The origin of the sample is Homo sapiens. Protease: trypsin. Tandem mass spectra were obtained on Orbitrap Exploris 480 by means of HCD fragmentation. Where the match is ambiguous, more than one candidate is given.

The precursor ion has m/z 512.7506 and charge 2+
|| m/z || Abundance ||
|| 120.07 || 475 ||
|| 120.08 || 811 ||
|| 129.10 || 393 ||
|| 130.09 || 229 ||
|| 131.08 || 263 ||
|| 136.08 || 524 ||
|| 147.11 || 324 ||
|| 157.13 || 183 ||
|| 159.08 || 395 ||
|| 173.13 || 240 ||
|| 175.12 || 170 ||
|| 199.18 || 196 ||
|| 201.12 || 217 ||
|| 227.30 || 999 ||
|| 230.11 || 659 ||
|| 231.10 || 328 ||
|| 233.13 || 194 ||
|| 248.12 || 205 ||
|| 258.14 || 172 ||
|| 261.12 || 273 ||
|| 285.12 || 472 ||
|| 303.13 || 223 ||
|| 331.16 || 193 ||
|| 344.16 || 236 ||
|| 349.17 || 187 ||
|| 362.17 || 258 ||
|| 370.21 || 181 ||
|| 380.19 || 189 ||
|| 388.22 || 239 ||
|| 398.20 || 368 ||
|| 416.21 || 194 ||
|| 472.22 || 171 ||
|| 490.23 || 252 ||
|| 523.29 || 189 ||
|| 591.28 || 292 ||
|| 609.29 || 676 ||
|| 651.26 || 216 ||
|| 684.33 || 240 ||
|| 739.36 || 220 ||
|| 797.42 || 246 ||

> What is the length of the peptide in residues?
Residue count: 10.

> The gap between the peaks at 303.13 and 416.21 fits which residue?
The gap is 113.08, which matches leucine or isoleucine (L/I), residue mass 113.08.

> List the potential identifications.
ASGSLPYTQT
Probability: 0.99

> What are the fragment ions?
y5 = 609.29; y2-H2O = 230.11; imm. Y = 136.08; y1 = 120.07; b4-H2O = 285.12; b2 = 159.08; b5-H2O = 398.20; y2-NH3 = 231.10; y5-H2O = 591.28; PY internal = 261.12; a2 = 131.08; PYT internal = 362.17; PYTQ internal = 490.23; SL-CO internal = 173.13; a5 = 388.22; PYT-H2O internal = 344.16; b4 = 303.13; SL internal = 201.12; y2 = 248.12; PY-CO internal = 233.13; b5 = 416.21; y3-H2O = 331.16; y3 = 349.17; GSL internal = 258.14

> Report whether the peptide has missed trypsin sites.
No site was missed.